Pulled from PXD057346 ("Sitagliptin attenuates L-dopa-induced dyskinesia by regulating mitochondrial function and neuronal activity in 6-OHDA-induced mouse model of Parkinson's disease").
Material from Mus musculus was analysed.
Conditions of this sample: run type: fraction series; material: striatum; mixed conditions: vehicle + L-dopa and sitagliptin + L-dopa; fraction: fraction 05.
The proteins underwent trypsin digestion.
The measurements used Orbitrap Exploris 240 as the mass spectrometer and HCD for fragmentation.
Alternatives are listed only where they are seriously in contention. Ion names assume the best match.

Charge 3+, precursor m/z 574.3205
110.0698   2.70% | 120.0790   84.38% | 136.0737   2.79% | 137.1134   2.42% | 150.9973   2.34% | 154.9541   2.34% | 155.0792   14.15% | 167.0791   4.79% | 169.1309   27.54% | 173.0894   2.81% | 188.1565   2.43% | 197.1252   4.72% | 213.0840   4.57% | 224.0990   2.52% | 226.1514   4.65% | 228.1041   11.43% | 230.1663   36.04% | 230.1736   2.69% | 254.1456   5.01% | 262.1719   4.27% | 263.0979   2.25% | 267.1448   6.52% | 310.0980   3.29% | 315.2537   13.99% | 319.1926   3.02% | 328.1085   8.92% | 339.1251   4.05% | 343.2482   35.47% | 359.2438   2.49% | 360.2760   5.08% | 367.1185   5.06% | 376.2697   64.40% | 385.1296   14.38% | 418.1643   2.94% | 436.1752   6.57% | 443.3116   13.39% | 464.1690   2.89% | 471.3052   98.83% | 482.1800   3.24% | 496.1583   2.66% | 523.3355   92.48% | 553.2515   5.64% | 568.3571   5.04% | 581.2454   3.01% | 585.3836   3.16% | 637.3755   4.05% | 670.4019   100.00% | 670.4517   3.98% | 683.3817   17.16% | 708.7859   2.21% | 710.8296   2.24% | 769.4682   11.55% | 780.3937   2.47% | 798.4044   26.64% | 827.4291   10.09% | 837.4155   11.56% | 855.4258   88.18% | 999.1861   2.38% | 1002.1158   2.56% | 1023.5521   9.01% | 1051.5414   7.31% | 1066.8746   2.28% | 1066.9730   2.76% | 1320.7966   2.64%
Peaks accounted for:
y1 +K(+229.16): 376.2697
y2 +F: 523.3355
y2^2: 262.1719
y3 +F: 670.4019
y4 +V: 769.4682
b1 +(+229.16)-I: 343.2482
b2 +Q: 471.3052
b3 +P: 568.3571
b4 +N(+0.98): 683.3817
b5 +D: 798.4044
b6 +G: 855.4258
b8 +PV: 1051.5414
y1-17: 359.2438
b5-18: 780.3937
b6-18: 837.4155
a1: 315.2537
a2: 443.3116
a6: 827.4291
a8: 1023.5521
internal-GP: 155.0792
internal-PV-28: 169.1309
internal-PV: 197.1252
internal-PN(+0.98): 213.0840
internal-GPV: 254.1456
internal-PN(+0.98)D: 328.1085
internal-PN(+0.98)DG: 385.1296
internal-PN(+0.98)DGP: 482.1800
internal-PN(+0.98)DGPV: 581.2454
Imm-F: 120.0790
cleaved tag: 230.1663
Proposed sequence: (+229.16)-IQPN(+0.98)DGPVFFK(+229.16) 0.99
Modified residues: a TMT 6/10/11-plex tag on the N-terminus, deamidation on N4 and a TMT 6/10/11-plex tag on K11; Chemical formula: C76[13C]8H127N15[15N]2O21; Theoretical neutral mass: 1719.9602 Da; Precursor error: -11.9 ppm; Matched intensity: 87%; Bond coverage: 10 of 10; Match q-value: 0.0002; Protein: CB1 cannabinoid receptor-interacting protein 1 (Cnrip1, Q5M8N0); Protein positions: 16-26; Protein's organism: Mus musculus; Precursor neutral mass: 1719.940 Da